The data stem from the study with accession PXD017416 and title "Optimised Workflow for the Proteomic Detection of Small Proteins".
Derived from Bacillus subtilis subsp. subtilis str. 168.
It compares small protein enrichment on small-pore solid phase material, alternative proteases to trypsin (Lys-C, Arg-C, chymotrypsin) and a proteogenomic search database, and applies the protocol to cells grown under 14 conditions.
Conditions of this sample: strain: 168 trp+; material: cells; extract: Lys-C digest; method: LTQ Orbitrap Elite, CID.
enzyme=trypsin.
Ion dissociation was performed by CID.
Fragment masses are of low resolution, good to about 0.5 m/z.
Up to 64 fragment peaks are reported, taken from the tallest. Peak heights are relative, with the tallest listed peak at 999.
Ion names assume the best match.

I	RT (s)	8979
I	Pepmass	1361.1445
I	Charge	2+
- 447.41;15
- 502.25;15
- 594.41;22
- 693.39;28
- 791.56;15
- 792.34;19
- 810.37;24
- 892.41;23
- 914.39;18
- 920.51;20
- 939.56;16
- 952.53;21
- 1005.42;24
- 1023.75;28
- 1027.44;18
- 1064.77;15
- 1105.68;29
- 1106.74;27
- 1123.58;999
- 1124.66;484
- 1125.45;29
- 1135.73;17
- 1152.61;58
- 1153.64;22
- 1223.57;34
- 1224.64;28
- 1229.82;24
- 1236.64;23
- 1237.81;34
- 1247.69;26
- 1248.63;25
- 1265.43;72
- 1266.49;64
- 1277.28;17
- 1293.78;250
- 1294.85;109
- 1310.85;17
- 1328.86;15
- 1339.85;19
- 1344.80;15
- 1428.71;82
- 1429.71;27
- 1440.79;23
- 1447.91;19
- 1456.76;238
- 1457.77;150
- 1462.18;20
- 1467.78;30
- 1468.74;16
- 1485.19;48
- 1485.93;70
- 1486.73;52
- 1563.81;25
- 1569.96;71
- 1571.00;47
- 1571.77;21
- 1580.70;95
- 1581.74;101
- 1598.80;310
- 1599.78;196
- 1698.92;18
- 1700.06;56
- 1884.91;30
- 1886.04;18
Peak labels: y5 (594.41); y6 +V (693.39); y8 +FV (939.56); y10 +PS (1123.58); y11 +I (1236.64); y12 +G (1293.78); y13 +Y (1456.76); y14 +I (1569.96); y16 +WE (1884.91); b9 (1152.61); b10 +I (1265.43); b11 +Y (1428.71); b12 +G (1485.93); b13 +I (1598.80); y10-18 (1105.68); b8-18 (1005.42); b10-18 (1247.69); b12-18 (1467.78); b13-18 (1580.70); b13-17 (1581.74); a10 (1237.81); y10 isotope (1124.66); b9 isotope (1153.64); b10-18 isotope (1248.63); b10 isotope (1266.49); y12 isotope (1294.85); b11 isotope (1429.71); y13 isotope (1457.77); b12-18 isotope (1468.74); b12 isotope (1486.73); y14 isotope (1571.00); b13 isotope (1599.78); y16 isotope (1886.04)
Rank 1: FIDTC(cam)AEWEIYGIPSFVVFNEGK
Assignment confidence: 99%
Lower-ranked matches: none
Modifications: carbamidomethylation on C5
Monoisotopic mass: 2720.2832 Da
Intensity explained: 84%
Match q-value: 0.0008
Neutral mass: 2720.274 Da
Order not fixed by the main ion series: F1-E7, W8-E9, P14-S15, F16-V17, F19-K23